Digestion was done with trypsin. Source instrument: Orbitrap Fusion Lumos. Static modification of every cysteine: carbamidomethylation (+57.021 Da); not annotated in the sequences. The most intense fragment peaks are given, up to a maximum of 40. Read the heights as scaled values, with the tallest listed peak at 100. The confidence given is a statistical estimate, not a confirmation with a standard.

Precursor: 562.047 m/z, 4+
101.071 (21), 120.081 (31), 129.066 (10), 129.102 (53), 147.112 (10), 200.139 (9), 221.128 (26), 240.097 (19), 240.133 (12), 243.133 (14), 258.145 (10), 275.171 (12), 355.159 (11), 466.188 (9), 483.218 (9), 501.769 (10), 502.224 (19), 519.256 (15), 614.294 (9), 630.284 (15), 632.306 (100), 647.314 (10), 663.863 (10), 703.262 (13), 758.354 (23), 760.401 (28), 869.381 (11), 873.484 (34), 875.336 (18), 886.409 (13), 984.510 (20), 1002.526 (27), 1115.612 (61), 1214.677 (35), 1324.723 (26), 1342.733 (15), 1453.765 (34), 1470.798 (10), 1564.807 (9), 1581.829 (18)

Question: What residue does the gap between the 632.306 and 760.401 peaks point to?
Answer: The gap equals 128.095 and corresponds to lysine (K), which has a residue mass of 128.095.

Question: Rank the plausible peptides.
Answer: QKDFQQQQVLELKPMEQK, probability 99%

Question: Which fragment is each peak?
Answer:
- a_1, 101.071
- b_2-18^2, 120.081
- y_1-18, 129.102
- y_1, 147.112
- b_2-17, 240.133
- internal-LE, 243.133
- y_2-17, 258.145
- y_2, 275.171
- b_3-17, 355.159
- y_8^2, 501.769
- b_4-17, 502.224
- b_4, 519.256
- y_5-18, 614.294
- b_5-17, 630.284
- y_5, 632.306
- b_5, 647.314
- y_6, 760.401
- y_7, 873.484
- b_7-17, 886.409
- y_8-18, 984.510
- y_8, 1002.526
- y_9, 1115.612
- y_10, 1214.677
- y_11-18, 1324.723
- y_11, 1342.733
- y_12-17, 1453.765
- y_12, 1470.798
- y_13-17, 1581.829

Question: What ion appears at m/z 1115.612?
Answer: m/z 1115.612 represents y_9, namely the last 9 residues (LELKPMEQK), charge 1+.

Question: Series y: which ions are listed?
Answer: y1, y2, y5, y6, y7, y8, y9, y10, y11 and y12.

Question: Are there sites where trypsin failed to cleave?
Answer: 1 missed, following K2.

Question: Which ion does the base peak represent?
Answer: mz=632.306; ion=y_5; description=the last 5 residues (PMEQK), charge 1+